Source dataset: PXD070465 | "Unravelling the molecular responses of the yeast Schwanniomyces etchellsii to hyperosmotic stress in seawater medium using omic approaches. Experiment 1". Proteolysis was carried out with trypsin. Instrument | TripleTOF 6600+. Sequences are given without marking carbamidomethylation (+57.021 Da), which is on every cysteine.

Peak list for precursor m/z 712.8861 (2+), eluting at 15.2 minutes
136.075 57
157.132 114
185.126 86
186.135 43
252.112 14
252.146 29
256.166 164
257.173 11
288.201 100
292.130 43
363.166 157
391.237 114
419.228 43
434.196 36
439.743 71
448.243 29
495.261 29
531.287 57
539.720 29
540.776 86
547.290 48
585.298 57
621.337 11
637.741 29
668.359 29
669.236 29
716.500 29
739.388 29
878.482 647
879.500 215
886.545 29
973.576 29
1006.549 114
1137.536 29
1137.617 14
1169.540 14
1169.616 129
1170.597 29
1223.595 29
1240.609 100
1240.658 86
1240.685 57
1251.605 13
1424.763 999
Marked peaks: y2 +IR 288.201 | y4 +NE 531.287 | y5 +H 668.359 | y7 +PL 878.482 | y7^2 439.743 | y8 +Q 1006.549 | y9 +Y 1169.616 | y9^2 585.298 | y10 +A 1240.658 | b2 +AI 185.126 | b3 +A 256.166 | b4 +Y 419.228 | b5 +Q 547.290 | y8-NH3^2 495.261 | y10-NH3 1223.595 | a2 157.132 | parent 1424.763 | internal YQ 292.130 | internal AYQ 363.166 | immonium Y 136.075
ID: AIAYQPLHNEIR, confident
Molecular formula: C64H101N19O18 | Monoisotopic mass: 1423.7572 Da | Precursor error: +0.3 ppm | Bond coverage: 7 of 11 | Precursor neutral mass: 1423.758 Da